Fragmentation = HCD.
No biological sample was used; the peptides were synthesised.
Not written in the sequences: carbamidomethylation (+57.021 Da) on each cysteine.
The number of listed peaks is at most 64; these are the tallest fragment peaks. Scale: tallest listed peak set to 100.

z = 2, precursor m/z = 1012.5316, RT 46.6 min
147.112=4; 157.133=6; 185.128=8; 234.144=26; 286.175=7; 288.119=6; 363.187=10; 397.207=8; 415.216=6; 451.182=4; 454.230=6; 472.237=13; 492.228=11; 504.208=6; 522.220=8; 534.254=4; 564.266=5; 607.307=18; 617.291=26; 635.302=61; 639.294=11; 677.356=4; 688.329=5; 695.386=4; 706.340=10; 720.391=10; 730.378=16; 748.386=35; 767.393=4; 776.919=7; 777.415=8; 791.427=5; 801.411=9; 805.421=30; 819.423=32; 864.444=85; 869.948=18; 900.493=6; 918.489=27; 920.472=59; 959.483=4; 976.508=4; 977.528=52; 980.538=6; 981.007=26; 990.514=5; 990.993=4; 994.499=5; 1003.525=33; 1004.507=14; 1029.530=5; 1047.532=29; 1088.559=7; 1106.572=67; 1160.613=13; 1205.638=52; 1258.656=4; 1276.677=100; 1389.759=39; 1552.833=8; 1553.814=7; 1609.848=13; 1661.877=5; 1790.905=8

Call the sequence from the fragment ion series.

Neutral precursor mass: 2023.049 Da, from m/z 1012.5316 at charge 2+.

y ladder, read from the C-terminal end, beginning with water plus a proton (19.018):
y1 147.112: +128.094 = K
y2 234.144: +87.032 = S
y3 363.187: +129.043 = E
y4 492.228: +129.041 = E
y5 639.294: +147.066 = F
y6 767.393: +128.099 = K
y7 864.444: +97.051 = P
y8 977.528: +113.084 = L/I
y9 1106.572: +129.044 = E
y10 1205.638: +99.066 = V
y11 1276.677: +71.039 = A
y12 1389.759: +113.082 = L/I
y13 1552.833: +163.074 = Y
y14 1609.848: +57.015 = G
How far from the last y ion to MH+? 414.21 = a gap that this step does not resolve

b ions, from the N-terminus, starting at a proton (1.007):
b2 185.128: +184.121 = a gap, perhaps A + L/I
b3 286.175: +101.047 = T
b4 415.216: +129.041 = E
b5 472.237: +57.021 = G
b6 635.302: +163.065 = Y
b7 748.386: +113.084 = L/I
b8 819.423: +71.037 = A
b9 918.489: +99.066 = V
b10 1047.532: +129.043 = E
b11 1160.613: +113.081 = L/I
b ion 1661.877: +501.264 = a gap that this step does not resolve
b ion 1790.905: +129.028 = E
Taking water and the last b ion from MH+ leaves 215.14 = a gap, perhaps K + S

What the steps support is <gap 184.121>TEGYLAVELPKFEESK; they leave the rest open. Each L may be isoleucine.

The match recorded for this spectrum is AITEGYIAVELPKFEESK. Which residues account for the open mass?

Gap 184.121 -> AI (184.121)
Whole peptide: calculated 2023.051 Da, measured 2023.049.

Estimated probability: 99%
Fragment matches: y1 (147.112); a2 (157.133); b2 (185.128); y2 (234.144); b3 (286.175); int(TEG) (288.119); y3 (363.187); b4-H2O (397.207); b4 (415.216); int(TEGY) (451.182); b5-H2O (454.230); b5 (472.237); y4 (492.228); int(KFEE) (534.254); a6 (607.307); b6-H2O (617.291); b6 (635.302); y5 (639.294); y12²⁺ (695.386); a7 (720.391); b7-H2O (730.378); b7 (748.386); y6 (767.393); y13²⁺ (776.919); y13²⁺ 13C (777.415); a8 (791.427); b8-H2O (801.411); y14²⁺ (805.421); b8 (819.423); y7 (864.444); y15²⁺ (869.948); b9 (918.489); y16²⁺ (920.472); y8 (977.528); precursor-H2O²⁺ (1003.525); b10-H2O (1029.530); b10 (1047.532); y9-H2O (1088.559); y9 (1106.572); b11 (1160.613); y10 (1205.638); y11-H2O (1258.656); y11 (1276.677); y12 (1389.759); y13 (1552.833); y14 (1609.848); b15 (1661.877); b16 (1790.905)